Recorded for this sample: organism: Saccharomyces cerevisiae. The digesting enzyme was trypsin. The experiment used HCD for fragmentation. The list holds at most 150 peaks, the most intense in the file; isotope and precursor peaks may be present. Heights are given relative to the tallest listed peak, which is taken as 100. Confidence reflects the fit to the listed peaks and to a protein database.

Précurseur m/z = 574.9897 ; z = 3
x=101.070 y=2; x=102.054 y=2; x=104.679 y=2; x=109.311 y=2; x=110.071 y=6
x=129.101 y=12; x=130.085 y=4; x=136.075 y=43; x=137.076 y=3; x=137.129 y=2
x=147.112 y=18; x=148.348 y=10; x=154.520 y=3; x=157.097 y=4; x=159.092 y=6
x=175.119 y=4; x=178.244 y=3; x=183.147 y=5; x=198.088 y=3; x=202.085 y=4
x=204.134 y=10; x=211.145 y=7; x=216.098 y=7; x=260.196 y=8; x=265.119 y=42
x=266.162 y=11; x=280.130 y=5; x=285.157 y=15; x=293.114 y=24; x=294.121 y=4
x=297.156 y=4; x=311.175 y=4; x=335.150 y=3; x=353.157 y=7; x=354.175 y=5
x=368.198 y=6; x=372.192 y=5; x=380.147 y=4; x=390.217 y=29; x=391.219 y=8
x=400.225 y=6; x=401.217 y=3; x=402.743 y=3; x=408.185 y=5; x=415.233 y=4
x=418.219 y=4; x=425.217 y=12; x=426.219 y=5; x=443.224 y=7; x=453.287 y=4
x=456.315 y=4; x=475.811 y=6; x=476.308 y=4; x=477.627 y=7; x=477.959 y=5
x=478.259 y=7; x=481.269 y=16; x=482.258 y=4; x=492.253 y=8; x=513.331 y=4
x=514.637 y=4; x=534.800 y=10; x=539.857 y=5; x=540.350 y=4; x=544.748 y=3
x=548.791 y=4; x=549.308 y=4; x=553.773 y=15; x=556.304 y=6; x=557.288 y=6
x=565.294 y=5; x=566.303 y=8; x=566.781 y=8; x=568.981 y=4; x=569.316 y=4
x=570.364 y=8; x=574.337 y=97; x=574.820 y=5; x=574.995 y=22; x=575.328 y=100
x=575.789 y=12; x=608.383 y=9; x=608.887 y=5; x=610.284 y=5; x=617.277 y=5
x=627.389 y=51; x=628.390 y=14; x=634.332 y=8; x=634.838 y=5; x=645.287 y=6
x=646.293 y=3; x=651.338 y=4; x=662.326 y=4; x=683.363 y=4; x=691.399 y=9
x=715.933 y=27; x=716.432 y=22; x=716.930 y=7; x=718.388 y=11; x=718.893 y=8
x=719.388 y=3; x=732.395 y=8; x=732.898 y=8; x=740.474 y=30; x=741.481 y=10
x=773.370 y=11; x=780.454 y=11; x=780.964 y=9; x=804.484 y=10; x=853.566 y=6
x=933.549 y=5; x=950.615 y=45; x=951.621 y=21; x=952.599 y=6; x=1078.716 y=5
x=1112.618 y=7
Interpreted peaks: 147.11: y1 | 260.20: y2 | 456.32: y4 | 513.33: y5 | 570.36: y6 | 627.39: y7 | 740.47: y8 | 853.57: y9 | 950.62: y10 | 475.81: y10²⁺ | 1078.72: y11 | 539.86: y11²⁺ | 608.38: y12²⁺ | 715.93: y14²⁺ | 477.63: y14³⁺ | 780.45: y15²⁺ | 293.11: b2 | 380.15: b3 | 773.37: b6 | 492.25: b8²⁺ | 548.79: b9²⁺ | 634.33: b12²⁺ | 732.40: b14²⁺ | 129.10: y1-H2O | 130.09: y1-NH3 | 265.12: a2 | 568.98: p-H2O³⁺ | 575.00: p³⁺ | 198.09: internal SQ-H2O | 211.15: internal PL | 216.10: internal SQ | 266.16: internal HK | 285.16: internal LGGG | 311.18: internal GGPV | 335.15: internal SQH-H2O | 353.16: internal SQH | 110.07: H immonium | 136.08: Y immonium | 476.31: y10²⁺ iso1 | 477.96: y14³⁺ iso1 | 569.32: p-H2O³⁺ iso1 | 608.89: y12²⁺ iso1 | 628.39: y7 iso1 | 634.84: b12²⁺ iso1 | 716.43: y14²⁺ iso1 | 716.93: y14²⁺ iso2 | 732.90: b14²⁺ iso1 | 741.48: y8 iso1 | 951.62: y10 iso1
Ranking:
1. YESQHKPLLGGGPVIK [very high, 99%]
Formula: C79H127N21O22; Bond coverage: 14 of 15; Precursor neutral mass: 1721.947 Da; Residues whose order the peaks leave open: P13-V14